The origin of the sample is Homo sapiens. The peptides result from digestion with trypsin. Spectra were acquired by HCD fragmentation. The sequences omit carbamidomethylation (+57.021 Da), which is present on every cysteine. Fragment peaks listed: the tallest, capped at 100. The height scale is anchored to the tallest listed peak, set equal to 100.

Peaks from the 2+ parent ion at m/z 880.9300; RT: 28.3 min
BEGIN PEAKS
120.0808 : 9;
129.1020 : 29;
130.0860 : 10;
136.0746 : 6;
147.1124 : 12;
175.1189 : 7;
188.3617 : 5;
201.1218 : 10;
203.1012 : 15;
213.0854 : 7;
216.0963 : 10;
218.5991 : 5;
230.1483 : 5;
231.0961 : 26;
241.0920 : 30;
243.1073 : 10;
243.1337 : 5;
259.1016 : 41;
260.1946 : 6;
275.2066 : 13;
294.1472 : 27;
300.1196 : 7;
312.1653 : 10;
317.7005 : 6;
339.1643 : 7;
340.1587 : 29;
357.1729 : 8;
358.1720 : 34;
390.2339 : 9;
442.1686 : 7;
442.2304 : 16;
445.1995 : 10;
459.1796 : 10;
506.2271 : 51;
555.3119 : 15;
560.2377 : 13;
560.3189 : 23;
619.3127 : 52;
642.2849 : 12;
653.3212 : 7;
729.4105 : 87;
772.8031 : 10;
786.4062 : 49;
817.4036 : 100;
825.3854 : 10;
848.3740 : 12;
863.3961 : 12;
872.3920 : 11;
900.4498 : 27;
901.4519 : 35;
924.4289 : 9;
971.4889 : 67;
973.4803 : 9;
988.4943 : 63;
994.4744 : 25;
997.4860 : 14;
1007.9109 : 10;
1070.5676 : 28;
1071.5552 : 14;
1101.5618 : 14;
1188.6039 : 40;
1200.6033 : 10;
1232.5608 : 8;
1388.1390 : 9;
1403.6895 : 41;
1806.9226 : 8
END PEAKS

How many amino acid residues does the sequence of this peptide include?
The peptide has 16 residues.

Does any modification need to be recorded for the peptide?
Yes. Modification entry: carbamylation on the N-terminus.

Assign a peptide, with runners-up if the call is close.
  (carb)-NTVSQSISGDPEIDKK (prob. 0.99)

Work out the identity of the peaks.
129.1020 y1-H2O, 130.0860 y1-NH3, 147.1124 y1, 241.0920 b2-H2O, 259.1016 b2, 275.2066 y2, 340.1587 b3-H2O, 358.1720 b3, 390.2339 y3, 442.2304 y8-H2O^2, 445.1995 b4, 642.2849 b6-H2O, 729.4105 y6, 901.4519 y8, 988.4943 y9, 1101.5618 y10, 1188.6039 y11, 1403.6895 y13

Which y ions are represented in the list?
y1, y2, y3, y6, y8, y9, y10, y11 and y13.

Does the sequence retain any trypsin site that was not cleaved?
1 found, after K15.

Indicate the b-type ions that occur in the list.
b2, b3 and b4.